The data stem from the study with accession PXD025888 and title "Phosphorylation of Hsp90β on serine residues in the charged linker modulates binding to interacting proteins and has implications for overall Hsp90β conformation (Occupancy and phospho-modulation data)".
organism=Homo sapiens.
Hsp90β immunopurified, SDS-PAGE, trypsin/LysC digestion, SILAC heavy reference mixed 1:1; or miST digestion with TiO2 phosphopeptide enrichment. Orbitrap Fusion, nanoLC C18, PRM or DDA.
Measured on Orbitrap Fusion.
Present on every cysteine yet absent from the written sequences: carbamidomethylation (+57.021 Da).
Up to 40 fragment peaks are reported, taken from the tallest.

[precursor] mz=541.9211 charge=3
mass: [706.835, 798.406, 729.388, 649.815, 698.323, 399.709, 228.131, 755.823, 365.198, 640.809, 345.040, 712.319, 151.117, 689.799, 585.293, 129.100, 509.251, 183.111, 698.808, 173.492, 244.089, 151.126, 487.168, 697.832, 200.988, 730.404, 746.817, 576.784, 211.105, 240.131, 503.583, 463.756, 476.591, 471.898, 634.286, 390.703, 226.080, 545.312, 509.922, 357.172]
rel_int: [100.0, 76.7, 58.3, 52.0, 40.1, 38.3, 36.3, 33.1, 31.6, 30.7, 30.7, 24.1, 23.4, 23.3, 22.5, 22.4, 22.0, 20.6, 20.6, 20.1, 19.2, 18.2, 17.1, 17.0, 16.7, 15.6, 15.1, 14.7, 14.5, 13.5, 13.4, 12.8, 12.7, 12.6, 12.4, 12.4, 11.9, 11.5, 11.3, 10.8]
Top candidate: INENEKS[Phospho]PSQNRK - 0.99
Mods: phosphorylation on S7
Formula: C62H107N22O27P
Intensity explained: 67%
Measured neutral mass: 1622.741 Da
Order not fixed by the main ion series: N4-S7, P8-S9, Q10-K13
Annotation: y12-H3PO4 2+ at 706.835, y7-H3PO4 at 798.406, y6 at 729.388, y11-H3PO4 2+ at 649.815, y7-H3PO4 2+ at 399.709, b2 at 228.131, y12 2+ at 755.823, y6 2+ at 365.198, y11-H2O 2+ at 689.799, y10-H3PO4 2+ at 585.293, y1-H2O at 129.100, parent-H3PO4 3+ at 509.251, y11 2+ at 698.808, int. NE at 244.089, int. NENE at 487.168, y6 M+1 at 730.404, y12-H2O 2+ at 746.817, b2-NH3 at 211.105, y8-H3PO4 2+ at 463.756, y10 2+ at 634.286, int. NE-H2O at 226.080, y4 at 545.312, b3 at 357.172